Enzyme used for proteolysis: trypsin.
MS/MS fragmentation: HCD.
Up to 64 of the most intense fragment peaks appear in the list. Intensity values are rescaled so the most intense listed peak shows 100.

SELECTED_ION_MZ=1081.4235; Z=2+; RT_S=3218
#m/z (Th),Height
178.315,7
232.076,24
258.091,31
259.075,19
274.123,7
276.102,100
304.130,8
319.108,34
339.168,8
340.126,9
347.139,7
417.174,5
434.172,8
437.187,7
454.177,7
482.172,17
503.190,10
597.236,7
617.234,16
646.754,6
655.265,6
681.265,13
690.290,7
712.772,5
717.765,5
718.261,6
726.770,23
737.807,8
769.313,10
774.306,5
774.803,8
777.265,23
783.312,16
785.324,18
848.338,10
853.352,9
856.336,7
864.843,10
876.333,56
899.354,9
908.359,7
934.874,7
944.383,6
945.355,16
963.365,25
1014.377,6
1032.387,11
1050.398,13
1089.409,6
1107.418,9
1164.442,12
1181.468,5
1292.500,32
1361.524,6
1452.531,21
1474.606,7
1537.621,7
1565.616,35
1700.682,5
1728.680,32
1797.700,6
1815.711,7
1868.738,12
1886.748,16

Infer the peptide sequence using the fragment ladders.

Precursor neutral mass is 2160.832 Da (m/z 1081.4235, charge state 2+).

y ions, from the C-terminus, starting at water plus a proton (19.018):
y2 276.102: +257.084 = possibly C(+57.02) + P, or E + Q
y3 347.139: +71.037 = A
y4 434.172: +87.033 = S
y5 597.236: +163.064 = Y
What remains between the final y ion and the whole peptide (MH+)? 1564.60 = an unresolved gap

Reading the b ions from the N-terminus, with a proton (1.007) as the start:
b 340.126: +339.119 = an unresolved gap
b 503.190: +163.064 = Y
b 617.234: +114.044 = N
b 777.265: +160.031 = C(+57.02)
b 876.333: +99.068 = V
b 963.365: +87.032 = S
b 1050.398: +87.033 = S
b 1107.418: +57.020 = G
b 1164.442: +57.024 = G
b 1292.500: +128.058 = Q
b 1452.531: +160.031 = C(+57.02)
b 1565.616: +113.085 = L/I
b 1728.680: +163.064 = Y
b 1815.711: +87.031 = S
b 1886.748: +71.037 = A
The gap from the last b ion to the whole peptide (MH+, less water) is 257.08, which corresponds to possibly C(+57.02) + P

What the steps support is [339.119]YNC(cam)VSSGGQC(cam)LYSA[257.084]; they leave the rest open. L is written for L/I.

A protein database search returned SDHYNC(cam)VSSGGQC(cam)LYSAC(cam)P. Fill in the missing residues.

- SDH: calculated 339.118, observed 339.119
- C(cam)P: calculated 257.083, observed 257.084
Its calculated mass is 2160.830 Da, and the precursor gives 2160.832.

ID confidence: confident
Annotation: 276.102 is y2, 876.333 is b7, 1565.616 is b14, 319.108 is int. SAC(cam), 1728.680 is b15, 1292.500 is b12, 258.091 is y2-H2O, 963.365 is b8, 232.076 is int. AC(cam), 726.770 is b13++, 777.265 is b6, 1452.531 is b13, 482.172 is int. YSAC(cam), 617.234 is b5, 1886.748 is b17, 783.312 is b14++, 945.355 is b8-H2O, 1050.398 is b9, 1164.442 is b11, 1868.738 is b17-H2O, 1032.387 is b9-H2O, 503.190 is b4, 864.843 is b15++, 848.338 is a7, 899.354 is b16-H2O++, 1107.418 is b10, 340.126 is b3, 434.172 is y4, 774.803 is b14-NH3++, 597.236 is y5, 347.139 is y3, 856.336 is b15-NH3++, 908.359 is b16++, 437.187 is int. C(cam)LY, 934.874 is b17-H2O++, 1815.711 is b16, 1537.621 is a14, 274.123 is int. C(cam)L, 718.261 is b13-NH3++, 1797.700 is b16-H2O, 1089.409 is b10-H2O, 646.754 is b12++, 1700.682 is a15, 774.306 is b14-H2O++, 717.765 is b13-H2O++, 1181.468 is y11-H2O